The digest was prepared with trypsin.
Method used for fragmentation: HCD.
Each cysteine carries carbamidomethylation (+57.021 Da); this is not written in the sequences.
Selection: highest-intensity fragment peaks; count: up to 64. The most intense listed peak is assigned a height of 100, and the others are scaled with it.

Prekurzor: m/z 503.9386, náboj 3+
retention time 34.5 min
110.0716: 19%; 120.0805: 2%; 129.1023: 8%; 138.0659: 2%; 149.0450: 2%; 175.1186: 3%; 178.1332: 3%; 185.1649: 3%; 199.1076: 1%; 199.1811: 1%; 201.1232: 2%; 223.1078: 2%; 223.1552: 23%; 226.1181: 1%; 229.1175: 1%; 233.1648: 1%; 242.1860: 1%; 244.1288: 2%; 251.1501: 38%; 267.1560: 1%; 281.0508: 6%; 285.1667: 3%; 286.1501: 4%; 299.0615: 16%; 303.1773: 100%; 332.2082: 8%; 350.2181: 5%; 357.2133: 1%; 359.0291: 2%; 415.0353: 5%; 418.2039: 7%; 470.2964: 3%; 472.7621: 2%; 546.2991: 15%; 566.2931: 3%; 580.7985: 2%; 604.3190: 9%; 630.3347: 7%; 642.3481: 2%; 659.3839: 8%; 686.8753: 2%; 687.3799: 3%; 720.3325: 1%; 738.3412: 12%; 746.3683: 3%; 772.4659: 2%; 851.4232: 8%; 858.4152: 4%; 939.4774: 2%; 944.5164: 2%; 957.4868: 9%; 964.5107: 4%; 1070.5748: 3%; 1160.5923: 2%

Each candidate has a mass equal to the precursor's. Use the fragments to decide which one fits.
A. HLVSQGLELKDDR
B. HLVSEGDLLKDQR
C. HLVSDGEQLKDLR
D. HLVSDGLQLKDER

Option B. Count of matched b and y ions: 7 for A, 19 for B, 9 for C and 7 for D.

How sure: 99%
Peak assignments: [(110.0716, "H immonium"), (175.1186, "y1"), (201.1232, "DL-CO internal"), (223.1552, "a2"), (229.1175, "DL internal"), (242.1860, "LK internal"), (244.1288, "KD internal"), (251.1501, "b2"), (285.1667, "y2-H2O"), (286.1501, "y2-NH3"), (303.1773, "y2"), (332.2082, "b3-H2O"), (350.2181, "b3"), (357.2133, "LKD internal"), (418.2039, "y3"), (470.2964, "DLLK internal"), (472.7621, "y8^2"), (546.2991, "y4"), (566.2931, "b5"), (580.7985, "y10^2"), (604.3190, "b11^2"), (630.3347, "y11^2"), (659.3839, "y5"), (686.8753, "y12^2"), (720.3325, "b7-H2O"), (738.3412, "b7"), (772.4659, "y6"), (851.4232, "b8"), (944.5164, "y8"), (964.5107, "b9"), (1160.5923, "y10")]